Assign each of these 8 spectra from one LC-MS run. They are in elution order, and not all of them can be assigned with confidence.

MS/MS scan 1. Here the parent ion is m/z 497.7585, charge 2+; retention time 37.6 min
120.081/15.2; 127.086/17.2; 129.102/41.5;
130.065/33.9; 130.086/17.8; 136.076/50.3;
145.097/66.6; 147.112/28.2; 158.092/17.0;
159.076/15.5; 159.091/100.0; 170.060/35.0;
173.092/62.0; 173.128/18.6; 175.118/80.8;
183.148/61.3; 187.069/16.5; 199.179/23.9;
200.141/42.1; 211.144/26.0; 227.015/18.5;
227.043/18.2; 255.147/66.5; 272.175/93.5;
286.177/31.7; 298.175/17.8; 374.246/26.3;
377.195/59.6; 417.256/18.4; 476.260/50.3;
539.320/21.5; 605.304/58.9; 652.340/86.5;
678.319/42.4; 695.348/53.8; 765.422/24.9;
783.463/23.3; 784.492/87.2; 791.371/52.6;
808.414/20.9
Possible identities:
1. [Carbamyl]-WLYDAKR: 75%
2. WLYDAK[Carbamyl]R: 10%
The site of the modification is ambiguous.
Organism: Homo sapiens
Ion assignments (best match):
120.081/15.2 [?]; 127.086/17.2 [?]; 129.102/41.5 [?];
130.065/33.9 [?]; 130.086/17.8 [?]; 136.076/50.3 [imm Y];
145.097/66.6 [?]; 147.112/28.2 [?]; 158.092/17.0 [y1-NH3+];
159.076/15.5 [?]; 159.091/100.0 [imm W]; 170.060/35.0 [?];
173.092/62.0 [?]; 173.128/18.6 [?]; 175.118/80.8 [y1+];
183.148/61.3 [?]; 187.069/16.5 [?]; 199.179/23.9 [?];
200.141/42.1 [?]; 211.144/26.0 [?]; 227.015/18.5 [?];
227.043/18.2 [?]; 255.147/66.5 [?]; 272.175/93.5 [?];
286.177/31.7 [?]; 298.175/17.8 [?]; 374.246/26.3 [y3+];
377.195/59.6 [?]; 417.256/18.4 [?]; 476.260/50.3 [?];
539.320/21.5 [?]; 605.304/58.9 [?]; 652.340/86.5 [y5+];
678.319/42.4 [?]; 695.348/53.8 [?]; 765.422/24.9 [y6+];
783.463/23.3 [?]; 784.492/87.2 [?]; 791.371/52.6 [?];
808.414/20.9 [?]

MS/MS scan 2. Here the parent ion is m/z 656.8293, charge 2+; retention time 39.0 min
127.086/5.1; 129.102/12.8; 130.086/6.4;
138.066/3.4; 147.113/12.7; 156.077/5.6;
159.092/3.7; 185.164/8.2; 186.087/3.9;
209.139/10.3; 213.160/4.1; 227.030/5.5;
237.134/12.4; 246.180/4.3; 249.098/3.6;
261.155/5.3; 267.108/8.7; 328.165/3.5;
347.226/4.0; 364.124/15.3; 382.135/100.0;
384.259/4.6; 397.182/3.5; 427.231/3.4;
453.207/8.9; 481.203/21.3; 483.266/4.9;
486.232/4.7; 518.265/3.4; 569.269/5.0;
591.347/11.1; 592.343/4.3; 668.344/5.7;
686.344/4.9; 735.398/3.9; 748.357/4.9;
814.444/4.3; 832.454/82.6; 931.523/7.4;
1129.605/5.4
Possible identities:
1. DEHVPGSPFTVK: 99%
Monoisotopic mass: 1311.6459 Da
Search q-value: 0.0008
Organism: Homo sapiens
Ion assignments:
127.086/5.1 [?]; 129.102/12.8 [y1-H2O+]; 130.086/6.4 [y1-NH3+];
138.066/3.4 [?]; 147.113/12.7 [y1+]; 156.077/5.6 [?];
159.092/3.7 [?]; 185.164/8.2 [?]; 186.087/3.9 [?];
209.139/10.3 [int(HV-CO)]; 213.160/4.1 [?]; 227.030/5.5 [?];
237.134/12.4 [int(HV)]; 246.180/4.3 [y2+]; 249.098/3.6 [int(EH-H2O)];
261.155/5.3 [?]; 267.108/8.7 [int(EH)]; 328.165/3.5 [?];
347.226/4.0 [y3+]; 364.124/15.3 [b3-H2O+]; 382.135/100.0 [b3+];
384.259/4.6 [?]; 397.182/3.5 [?]; 427.231/3.4 [?];
453.207/8.9 [a4+]; 481.203/21.3 [b4+]; 483.266/4.9 [?];
486.232/4.7 [int(PGSPF)]; 518.265/3.4 [?]; 569.269/5.0 [?];
591.347/11.1 [y5+]; 592.343/4.3 [?]; 668.344/5.7 [?];
686.344/4.9 [?]; 735.398/3.9 [y7+]; 748.357/4.9 [?];
814.444/4.3 [y8-H2O+]; 832.454/82.6 [y8+]; 931.523/7.4 [y9+];
1129.605/5.4 [?]

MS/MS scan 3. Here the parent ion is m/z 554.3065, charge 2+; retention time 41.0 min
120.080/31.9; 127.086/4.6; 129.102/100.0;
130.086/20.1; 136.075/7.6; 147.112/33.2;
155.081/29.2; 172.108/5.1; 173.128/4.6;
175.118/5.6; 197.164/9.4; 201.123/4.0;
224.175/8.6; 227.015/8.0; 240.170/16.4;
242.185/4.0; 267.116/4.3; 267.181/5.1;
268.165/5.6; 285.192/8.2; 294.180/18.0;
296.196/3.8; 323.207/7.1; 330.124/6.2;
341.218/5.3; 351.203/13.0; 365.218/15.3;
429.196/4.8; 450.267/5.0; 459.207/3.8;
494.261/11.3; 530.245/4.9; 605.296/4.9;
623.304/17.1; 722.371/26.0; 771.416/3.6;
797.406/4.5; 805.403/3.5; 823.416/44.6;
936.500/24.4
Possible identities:
1. [Carbamyl]-KLTVEEAFK: 90%
Monoisotopic mass: 1106.5972 Da
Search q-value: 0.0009
Organism: Homo sapiens
Ion assignments:
120.080/31.9 [imm F]; 127.086/4.6 [?]; 129.102/100.0 [y1-H2O+];
130.086/20.1 [y1-NH3+]; 136.075/7.6 [?]; 147.112/33.2 [y1+];
155.081/29.2 [?]; 172.108/5.1 [b1+]; 173.128/4.6 [int(TV-CO)];
175.118/5.6 [?]; 197.164/9.4 [?]; 201.123/4.0 [int(TV)];
224.175/8.6 [?]; 227.015/8.0 [?]; 240.170/16.4 [?];
242.185/4.0 [?]; 267.116/4.3 [?]; 267.181/5.1 [b2-H2O+];
268.165/5.6 [b2-NH3+]; 285.192/8.2 [b2+]; 294.180/18.0 [y2+];
296.196/3.8 [?]; 323.207/7.1 [?]; 330.124/6.2 [?];
341.218/5.3 [?]; 351.203/13.0 [?]; 365.218/15.3 [y3+];
429.196/4.8 [int(VEEA)]; 450.267/5.0 [?]; 459.207/3.8 [int(TVEE)];
494.261/11.3 [y4+]; 530.245/4.9 [?]; 605.296/4.9 [y5-H2O+];
623.304/17.1 [y5+]; 722.371/26.0 [y6+]; 771.416/3.6 [?];
797.406/4.5 [b7-NH3+]; 805.403/3.5 [y7-H2O+]; 823.416/44.6 [y7+];
936.500/24.4 [y8+]

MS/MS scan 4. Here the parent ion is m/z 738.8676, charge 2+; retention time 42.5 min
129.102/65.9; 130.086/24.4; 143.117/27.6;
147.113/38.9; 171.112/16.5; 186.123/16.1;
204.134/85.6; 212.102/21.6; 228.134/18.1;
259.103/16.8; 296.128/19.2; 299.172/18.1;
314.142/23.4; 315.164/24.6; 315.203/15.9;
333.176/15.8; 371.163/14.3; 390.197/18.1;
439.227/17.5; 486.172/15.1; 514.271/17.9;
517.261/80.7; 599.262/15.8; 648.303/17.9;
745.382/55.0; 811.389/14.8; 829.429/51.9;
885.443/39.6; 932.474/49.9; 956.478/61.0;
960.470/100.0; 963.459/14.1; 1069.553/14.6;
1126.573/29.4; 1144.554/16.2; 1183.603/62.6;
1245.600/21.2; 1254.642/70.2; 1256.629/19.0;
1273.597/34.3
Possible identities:
1. [Carbamyl]-ISNRPAFMPSEGK: 45%
2. [Carbamyl]-LSNRPAFMPSEGK: 45%
3. another sequence or form: 10%
Leucine and isoleucine cannot be told apart here.
Ion assignments (best match):
129.102/65.9 [a1+]; 130.086/24.4 [y1-NH3+]; 143.117/27.6 [?];
147.113/38.9 [y1+]; 171.112/16.5 [?]; 186.123/16.1 [y2-H2O+];
204.134/85.6 [y2+]; 212.102/21.6 [?]; 228.134/18.1 [?];
259.103/16.8 [?]; 296.128/19.2 [?]; 299.172/18.1 [?];
314.142/23.4 [?]; 315.164/24.6 [y3-H2O+]; 315.203/15.9 [?];
333.176/15.8 [y3+]; 371.163/14.3 [?]; 390.197/18.1 [?];
439.227/17.5 [?]; 486.172/15.1 [?]; 514.271/17.9 [b4+];
517.261/80.7 [y5+]; 599.262/15.8 [?]; 648.303/17.9 [y6+];
745.382/55.0 [?]; 811.389/14.8 [?]; 829.429/51.9 [b7+];
885.443/39.6 [?]; 932.474/49.9 [a8+]; 956.478/61.0 [?];
960.470/100.0 [b8+]; 963.459/14.1 [y9+]; 1069.553/14.6 [?];
1126.573/29.4 [?]; 1144.554/16.2 [b10+]; 1183.603/62.6 [?];
1245.600/21.2 [a11+]; 1254.642/70.2 [?]; 1256.629/19.0 [?];
1273.597/34.3 [b11+]

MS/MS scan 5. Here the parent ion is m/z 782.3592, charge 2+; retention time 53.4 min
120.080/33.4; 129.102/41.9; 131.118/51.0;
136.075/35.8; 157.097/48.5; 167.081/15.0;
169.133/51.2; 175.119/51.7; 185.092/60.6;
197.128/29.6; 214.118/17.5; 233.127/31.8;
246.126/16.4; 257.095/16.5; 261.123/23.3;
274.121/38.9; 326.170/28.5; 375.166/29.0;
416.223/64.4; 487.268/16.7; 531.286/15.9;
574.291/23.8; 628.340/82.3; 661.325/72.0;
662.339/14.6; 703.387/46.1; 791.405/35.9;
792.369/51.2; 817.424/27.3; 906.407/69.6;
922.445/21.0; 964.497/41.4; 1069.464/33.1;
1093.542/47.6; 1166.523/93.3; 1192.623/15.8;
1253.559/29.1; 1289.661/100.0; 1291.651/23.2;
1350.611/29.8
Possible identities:
1. [Carbamyl]-GLPSPYNMSSAPGSR: 85%
2. another sequence or form: 15%
Monoisotopic mass: 1562.7147 Da
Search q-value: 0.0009
Organism: Homo sapiens
Ion assignments:
120.080/33.4 [?]; 129.102/41.9 [?]; 131.118/51.0 [?];
136.075/35.8 [imm Y]; 157.097/48.5 [?]; 167.081/15.0 [?];
169.133/51.2 [?]; 175.119/51.7 [y1+]; 185.092/60.6 [?];
197.128/29.6 [?]; 214.118/17.5 [b2+]; 233.127/31.8 [?];
246.126/16.4 [?]; 257.095/16.5 [?]; 261.123/23.3 [?];
274.121/38.9 [?]; 326.170/28.5 [?]; 375.166/29.0 [int(PYN)];
416.223/64.4 [y4+]; 487.268/16.7 [y5+]; 531.286/15.9 [?];
574.291/23.8 [y6+]; 628.340/82.3 [?]; 661.325/72.0 [y7+];
662.339/14.6 [?]; 703.387/46.1 [?]; 791.405/35.9 [?];
792.369/51.2 [y8+]; 817.424/27.3 [?]; 906.407/69.6 [y9+];
922.445/21.0 [?]; 964.497/41.4 [?]; 1069.464/33.1 [y10+];
1093.542/47.6 [?]; 1166.523/93.3 [y11+]; 1192.623/15.8 [?];
1253.559/29.1 [y12+]; 1289.661/100.0 [?]; 1291.651/23.2 [?];
1350.611/29.8 [y13+]

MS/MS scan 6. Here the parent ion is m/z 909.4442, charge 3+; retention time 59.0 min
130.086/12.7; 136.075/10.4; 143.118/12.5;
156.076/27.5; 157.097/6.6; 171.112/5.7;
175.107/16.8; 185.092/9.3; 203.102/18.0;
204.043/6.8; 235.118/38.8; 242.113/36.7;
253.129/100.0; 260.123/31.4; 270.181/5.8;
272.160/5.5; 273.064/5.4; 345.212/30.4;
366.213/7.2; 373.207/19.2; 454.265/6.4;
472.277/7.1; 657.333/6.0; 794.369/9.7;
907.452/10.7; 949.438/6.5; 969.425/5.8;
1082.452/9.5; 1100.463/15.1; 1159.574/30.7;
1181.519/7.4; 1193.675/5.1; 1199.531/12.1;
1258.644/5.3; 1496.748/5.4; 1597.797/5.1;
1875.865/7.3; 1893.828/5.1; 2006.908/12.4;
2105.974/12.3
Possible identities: no reliable match

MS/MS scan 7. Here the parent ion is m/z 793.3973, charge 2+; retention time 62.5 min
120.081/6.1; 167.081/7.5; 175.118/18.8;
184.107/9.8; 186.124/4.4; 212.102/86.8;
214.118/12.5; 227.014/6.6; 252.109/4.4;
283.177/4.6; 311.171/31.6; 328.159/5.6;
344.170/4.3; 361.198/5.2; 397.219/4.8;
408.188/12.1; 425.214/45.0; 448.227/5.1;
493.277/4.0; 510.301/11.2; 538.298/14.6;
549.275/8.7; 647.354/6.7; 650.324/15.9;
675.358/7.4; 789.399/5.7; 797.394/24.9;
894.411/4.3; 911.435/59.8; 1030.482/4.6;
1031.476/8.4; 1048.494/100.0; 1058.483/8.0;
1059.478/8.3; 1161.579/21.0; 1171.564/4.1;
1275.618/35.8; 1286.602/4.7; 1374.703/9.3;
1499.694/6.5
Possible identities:
1. PNVNIHNFTTSWR: 99%
Monoisotopic mass: 1584.7797 Da
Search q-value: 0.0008
Organism: Homo sapiens
Ion assignments:
120.081/6.1 [imm F]; 167.081/7.5 [?]; 175.118/18.8 [y1+];
184.107/9.8 [a2+]; 186.124/4.4 [int(NV-CO)]; 212.102/86.8 [b2+];
214.118/12.5 [int(NV)]; 227.014/6.6 [?]; 252.109/4.4 [int(HN)];
283.177/4.6 [a3+]; 311.171/31.6 [b3+]; 328.159/5.6 [int(NVN)];
344.170/4.3 [y2-NH3+]; 361.198/5.2 [y2+]; 397.219/4.8 [a4+];
408.188/12.1 [b4-NH3+]; 425.214/45.0 [b4+]; 448.227/5.1 [y3+];
493.277/4.0 [?]; 510.301/11.2 [a5+]; 538.298/14.6 [b5+];
549.275/8.7 [y4+]; 647.354/6.7 [?]; 650.324/15.9 [y5+];
675.358/7.4 [b6+]; 789.399/5.7 [b7+]; 797.394/24.9 [y6+];
894.411/4.3 [y7-NH3+]; 911.435/59.8 [y7+]; 1030.482/4.6 [y8-H2O+];
1031.476/8.4 [y8-NH3+]; 1048.494/100.0 [y8+]; 1058.483/8.0 [?];
1059.478/8.3 [?]; 1161.579/21.0 [y9+]; 1171.564/4.1 [?];
1275.618/35.8 [y10+]; 1286.602/4.7 [?]; 1374.703/9.3 [?];
1499.694/6.5 [?]

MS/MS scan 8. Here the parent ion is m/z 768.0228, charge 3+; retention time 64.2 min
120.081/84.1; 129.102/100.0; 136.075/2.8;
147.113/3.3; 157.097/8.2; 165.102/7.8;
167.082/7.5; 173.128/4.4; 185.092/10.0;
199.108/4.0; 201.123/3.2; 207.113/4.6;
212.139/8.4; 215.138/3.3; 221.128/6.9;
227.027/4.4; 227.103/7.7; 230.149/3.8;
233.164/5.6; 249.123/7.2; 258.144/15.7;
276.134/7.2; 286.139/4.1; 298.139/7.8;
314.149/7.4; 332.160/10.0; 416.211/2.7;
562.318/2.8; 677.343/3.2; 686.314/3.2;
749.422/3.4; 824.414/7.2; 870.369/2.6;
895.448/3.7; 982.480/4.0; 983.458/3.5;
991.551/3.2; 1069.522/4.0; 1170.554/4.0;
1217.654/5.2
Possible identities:
1. [Carbamidomethyl]-DLNSQADSLMTSSAFDTSQVK: 70%
2. another sequence or form: 30%
Ion assignments:
120.081/84.1 [imm F]; 129.102/100.0 [y1-H2O+]; 136.075/2.8 [?];
147.113/3.3 [y1+]; 157.097/8.2 [?]; 165.102/7.8 [?];
167.082/7.5 [?]; 173.128/4.4 [?]; 185.092/10.0 [?];
199.108/4.0 [?]; 201.123/3.2 [?]; 207.113/4.6 [?];
212.139/8.4 [?]; 215.138/3.3 [?]; 221.128/6.9 [?];
227.027/4.4 [?]; 227.103/7.7 [?]; 230.149/3.8 [?];
233.164/5.6 [?]; 249.123/7.2 [?]; 258.144/15.7 [a2+];
276.134/7.2 [?]; 286.139/4.1 [b2+]; 298.139/7.8 [?];
314.149/7.4 [?]; 332.160/10.0 [int(SLM)]; 416.211/2.7 [int(TSQV)];
562.318/2.8 [y5+]; 677.343/3.2 [y6+]; 686.314/3.2 [b6+];
749.422/3.4 [?]; 824.414/7.2 [y7+]; 870.369/2.6 [b8-H2O+];
895.448/3.7 [y8+]; 982.480/4.0 [y9+]; 983.458/3.5 [?];
991.551/3.2 [?]; 1069.522/4.0 [y10+]; 1170.554/4.0 [y11+];
1217.654/5.2 [?]

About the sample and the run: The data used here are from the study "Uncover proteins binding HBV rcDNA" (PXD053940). This one is from Homo sapiens. The sample: strain: HepG2-NTCP-K7; material: cell extract; time: 5 min; extract: streptavidin bead pull-down, urea elution. Enzyme: trypsin. Instrument and fragmentation method: Orbitrap Exploris 480, HCD.